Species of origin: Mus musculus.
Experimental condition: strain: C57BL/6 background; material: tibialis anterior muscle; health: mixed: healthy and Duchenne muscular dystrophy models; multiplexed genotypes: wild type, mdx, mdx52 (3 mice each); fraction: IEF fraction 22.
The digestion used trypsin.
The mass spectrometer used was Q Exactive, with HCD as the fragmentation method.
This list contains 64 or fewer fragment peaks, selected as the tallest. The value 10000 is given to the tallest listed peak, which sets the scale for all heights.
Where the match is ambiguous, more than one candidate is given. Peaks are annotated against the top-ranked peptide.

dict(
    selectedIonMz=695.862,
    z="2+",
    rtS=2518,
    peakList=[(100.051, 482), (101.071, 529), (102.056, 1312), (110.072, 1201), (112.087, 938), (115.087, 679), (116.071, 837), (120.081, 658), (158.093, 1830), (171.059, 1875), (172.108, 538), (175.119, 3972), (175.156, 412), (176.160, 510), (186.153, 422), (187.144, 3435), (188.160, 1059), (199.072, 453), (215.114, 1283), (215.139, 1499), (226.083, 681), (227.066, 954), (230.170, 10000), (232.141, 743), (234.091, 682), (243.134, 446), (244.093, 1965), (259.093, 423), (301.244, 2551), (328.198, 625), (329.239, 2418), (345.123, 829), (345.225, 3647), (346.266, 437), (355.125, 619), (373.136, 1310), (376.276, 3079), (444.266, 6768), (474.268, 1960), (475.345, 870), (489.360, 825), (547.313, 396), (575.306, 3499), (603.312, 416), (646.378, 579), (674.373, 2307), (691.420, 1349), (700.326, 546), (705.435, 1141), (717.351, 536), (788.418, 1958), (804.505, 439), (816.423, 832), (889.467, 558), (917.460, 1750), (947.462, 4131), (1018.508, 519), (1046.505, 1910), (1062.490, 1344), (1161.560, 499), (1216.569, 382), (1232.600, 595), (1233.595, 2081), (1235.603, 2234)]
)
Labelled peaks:
175.119  y1 +R
232.141  y2 +G
345.225  y3 +I
474.268  y4 +E
603.312  y5 +E
717.351  y6 +N
816.423  y7 +V
947.462  y8 +M
1062.490  y9 +D
329.239  b1 +[TMT6plex]-V
444.266  b2 +D
575.306  b3 +M
674.373  b4 +V
788.418  b5 +N
917.460  b6 +E
1046.505  b7 +E
158.093  y1-NH3
215.114  y2-NH3
328.198  y3-NH3
700.326  y6-NH3
301.244  a1
547.313  a3
646.378  a4
889.467  a6
1018.508  a7
215.139  internal EI-CO
226.083  internal NE-H2O
243.134  internal EI
244.093  internal NE
259.093  internal EE
355.125  internal NEE-H2O
373.136  internal NEE
102.056  imm(E)
112.087  imm(R-NH3)
230.170  whole tag
Rank 1: [TMT6plex]-VDMVNEEIGR
Estimated confidence: confident, 99%
Runners-up: none in contention
Modified residues: a TMT 6/10/11-plex tag on the N-terminus
Elemental formula: C55[13C]4H100N15[15N]O20S
Calculated mass: 1389.7125 Da
Share of listed intensity explained: 69%
Cleavages seen: 9 of 9
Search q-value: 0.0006
Protein: Elongation factor-like GTPase 1 (Efl1, Q8C0D5)
Protein's organism: Mus musculus
Neutral mass: 1389.709 Da
Residues the ladder does not order: none